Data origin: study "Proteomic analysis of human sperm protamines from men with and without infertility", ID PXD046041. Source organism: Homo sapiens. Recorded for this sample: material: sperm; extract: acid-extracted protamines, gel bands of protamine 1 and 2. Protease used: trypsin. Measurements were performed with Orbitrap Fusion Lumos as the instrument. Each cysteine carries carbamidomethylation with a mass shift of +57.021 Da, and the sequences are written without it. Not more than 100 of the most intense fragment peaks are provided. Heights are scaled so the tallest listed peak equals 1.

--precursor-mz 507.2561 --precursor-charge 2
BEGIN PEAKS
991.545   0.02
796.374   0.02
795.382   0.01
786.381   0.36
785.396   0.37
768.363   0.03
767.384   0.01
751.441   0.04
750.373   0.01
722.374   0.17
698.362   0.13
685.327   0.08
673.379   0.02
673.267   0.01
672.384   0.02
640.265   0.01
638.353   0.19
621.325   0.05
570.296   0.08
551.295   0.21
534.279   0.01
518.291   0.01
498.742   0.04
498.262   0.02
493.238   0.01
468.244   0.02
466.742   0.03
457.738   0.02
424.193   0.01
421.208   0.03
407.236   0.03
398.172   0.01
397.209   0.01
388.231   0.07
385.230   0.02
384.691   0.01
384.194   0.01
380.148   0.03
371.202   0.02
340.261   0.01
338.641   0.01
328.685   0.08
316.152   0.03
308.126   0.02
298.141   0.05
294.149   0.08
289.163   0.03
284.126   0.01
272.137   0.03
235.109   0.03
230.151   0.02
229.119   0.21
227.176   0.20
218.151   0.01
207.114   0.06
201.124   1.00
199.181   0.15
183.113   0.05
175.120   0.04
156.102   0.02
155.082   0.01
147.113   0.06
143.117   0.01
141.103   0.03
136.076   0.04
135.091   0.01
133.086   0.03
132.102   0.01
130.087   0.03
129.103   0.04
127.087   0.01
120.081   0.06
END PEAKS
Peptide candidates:
1) DLSFYVNR [0.99]
Mods: none
Elemental formula: C46H68N12O14
Calculated monoisotopic mass: 1012.4978 Da
Precursor error: -0.1 ppm
Intensity explained: 52%
Cleavages seen: 6 of 7
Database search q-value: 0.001
Protein match: A-kinase anchor protein 4 (AKAP4, Q5JQC9)
Location: 216-223
Organism: Homo sapiens
Observed mass: 1012.498 Da
Termini: one end was not made by the enzyme
Fragment assignments:
| m/z | ion |
|---|---|
| 120.081 | immonium F |
| 136.076 | immonium Y |
| 175.120 | y1 |
| 201.124 | a2 |
| 207.114 | internal SF-CO |
| 229.119 | b2 |
| 235.109 | internal SF |
| 272.137 | y2-NH3 |
| 289.163 | y2 |
| 298.141 | b3-H2O |
| 316.152 | b3 |
| 371.202 | y3-NH3 |
| 384.194 | y6-H2O^2+ |
| 384.691 | y6-NH3^2+ |
| 388.231 | y3 |
| 398.172 | internal SFY |
| 498.742 | parent-NH3^2+ |
| 551.295 | y4 |
| 698.362 | y5 |
| 767.384 | y6-H2O |
| 768.363 | y6-NH3 |
| 785.396 | y6 |